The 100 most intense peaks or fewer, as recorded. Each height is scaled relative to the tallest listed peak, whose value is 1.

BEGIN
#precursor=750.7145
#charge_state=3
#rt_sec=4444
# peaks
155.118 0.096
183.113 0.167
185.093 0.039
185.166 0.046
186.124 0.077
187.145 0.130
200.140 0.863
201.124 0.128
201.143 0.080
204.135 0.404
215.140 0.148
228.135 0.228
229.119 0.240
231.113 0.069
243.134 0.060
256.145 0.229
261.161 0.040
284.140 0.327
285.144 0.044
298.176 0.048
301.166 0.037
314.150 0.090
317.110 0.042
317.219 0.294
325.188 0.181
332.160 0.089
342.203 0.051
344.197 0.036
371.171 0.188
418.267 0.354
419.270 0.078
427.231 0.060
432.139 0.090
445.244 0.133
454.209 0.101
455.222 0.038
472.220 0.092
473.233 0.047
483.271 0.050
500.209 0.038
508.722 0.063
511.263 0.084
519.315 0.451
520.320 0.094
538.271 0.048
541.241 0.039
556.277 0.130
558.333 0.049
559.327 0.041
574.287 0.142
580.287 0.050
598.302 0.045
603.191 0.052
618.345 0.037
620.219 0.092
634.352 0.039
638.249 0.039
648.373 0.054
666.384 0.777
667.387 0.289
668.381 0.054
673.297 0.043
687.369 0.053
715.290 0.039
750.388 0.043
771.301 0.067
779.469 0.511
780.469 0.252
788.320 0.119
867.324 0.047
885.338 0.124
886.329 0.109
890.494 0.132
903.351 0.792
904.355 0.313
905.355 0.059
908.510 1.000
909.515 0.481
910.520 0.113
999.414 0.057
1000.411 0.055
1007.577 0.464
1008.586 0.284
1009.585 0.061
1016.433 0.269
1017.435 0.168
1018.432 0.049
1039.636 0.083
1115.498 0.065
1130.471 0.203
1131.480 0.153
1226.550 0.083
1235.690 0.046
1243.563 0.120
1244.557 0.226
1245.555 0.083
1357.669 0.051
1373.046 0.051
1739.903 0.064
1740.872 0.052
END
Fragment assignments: 204.135 (y2 +GK) | 317.219 (y3 +I) | 418.267 (y4 +T) | 519.315 (y5 +T) | 666.384 (y6 +F) | 779.469 (y7 +L) | 908.510 (y8 +E) | 1007.577 (y9 +V) | 1235.690 (y11 +DL) | 618.345 (y11++) | 228.135 (b2 +NL) | 325.188 (b3 +P) | 511.263 (b4 +W) | 598.302 (b5 +S) | 1130.471 (b10) | 1243.563 (b11 +L) | 186.124 (y2-H2O) | 201.124 (y4-NH3++) | 648.373 (y6-H2O) | 890.494 (y8-H2O) | 580.287 (b5-H2O) | 200.140 (a2) | 483.271 (a4) | 187.145 (int(TI-CO)) | 215.140 (int(TI)) | 229.119 (int(DL)) | 243.134 (int(EL)) | 256.145 (int(PW-CO)) | 261.161 (int(LF)) | 284.140 (int(PW)) | 317.110 (int(SND)) | 342.203 (int(LVE)) | 371.171 (int(PWS)) | 432.139 (int(SNDD)) | 472.220 (int(PWST)) | 673.297 (int(PWSTSN)) | 201.143 (a2 isotope) | 285.144 (int(PW) isotope) | 419.270 (y4 isotope) | 520.320 (y5 isotope) | 667.387 (y6 isotope) | 780.469 (y7 isotope) | 909.515 (y8 isotope) | 910.520 (y8 2nd isotope) | 1008.586 (y9 isotope) | 1009.585 (y9 2nd isotope) | 1131.480 (b10 isotope)
Best match: NLPWSTSNDDLVELFTTIGK
ID confidence: 99%
Modifications: none | Error: +0.0 ppm | Bonds covered: 14 of 19 | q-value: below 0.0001 | Observed mass: 2249.122 Da | Stretches of unproven order: N1-L2, T6-D9, G19-K20

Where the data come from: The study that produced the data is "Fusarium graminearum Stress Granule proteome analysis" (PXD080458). The biological source of the sample is Fusarium graminearum. Experimental condition: extract: stress granule-enriched fraction. Peptides were generated by digestion with trypsin. Instrument used: Q Exactive.